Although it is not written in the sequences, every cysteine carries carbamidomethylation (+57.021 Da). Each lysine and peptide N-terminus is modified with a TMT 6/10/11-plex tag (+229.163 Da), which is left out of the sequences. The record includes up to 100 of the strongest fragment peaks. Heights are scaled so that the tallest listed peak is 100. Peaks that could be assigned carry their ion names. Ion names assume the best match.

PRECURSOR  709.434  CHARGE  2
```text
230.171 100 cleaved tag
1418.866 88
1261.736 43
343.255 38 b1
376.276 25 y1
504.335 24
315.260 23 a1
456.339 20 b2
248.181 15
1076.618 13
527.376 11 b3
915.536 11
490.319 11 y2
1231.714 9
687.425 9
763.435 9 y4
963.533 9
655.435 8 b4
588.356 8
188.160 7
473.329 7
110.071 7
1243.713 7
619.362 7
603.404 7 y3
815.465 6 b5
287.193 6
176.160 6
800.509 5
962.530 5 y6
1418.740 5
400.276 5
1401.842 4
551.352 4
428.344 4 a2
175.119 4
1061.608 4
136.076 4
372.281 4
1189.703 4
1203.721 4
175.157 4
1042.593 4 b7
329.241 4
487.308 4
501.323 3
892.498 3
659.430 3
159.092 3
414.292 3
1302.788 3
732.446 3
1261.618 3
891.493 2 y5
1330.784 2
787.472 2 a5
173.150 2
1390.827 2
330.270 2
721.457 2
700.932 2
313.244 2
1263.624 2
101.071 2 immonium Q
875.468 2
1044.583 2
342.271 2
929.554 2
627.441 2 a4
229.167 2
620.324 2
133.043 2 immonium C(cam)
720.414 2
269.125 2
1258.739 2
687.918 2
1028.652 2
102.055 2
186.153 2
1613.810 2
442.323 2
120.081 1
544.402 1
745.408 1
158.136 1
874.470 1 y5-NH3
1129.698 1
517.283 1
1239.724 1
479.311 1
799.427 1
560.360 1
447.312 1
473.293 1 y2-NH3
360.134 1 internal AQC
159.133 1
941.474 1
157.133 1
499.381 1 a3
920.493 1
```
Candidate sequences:
1. IIAQCLNK 0.99
Modifications: only the fixed ones
Calculated monoisotopic mass: 1416.8529 Da
Explained intensity: 40%
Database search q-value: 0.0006
Organism: Homo sapiens
Residues the ladder does not order: none

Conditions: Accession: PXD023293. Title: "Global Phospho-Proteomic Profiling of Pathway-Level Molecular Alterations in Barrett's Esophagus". The analysed material came from Homo sapiens. Sample conditions: material: esophageal biopsy; multiplexed: Barrett's esophagus, paired adjacent normal and non-Barrett's control biopsies. The digest was prepared with trypsin. The instrument in this experiment was Q Exactive HF-X. Charge deconvolution was applied to those fragments whose charge was readable.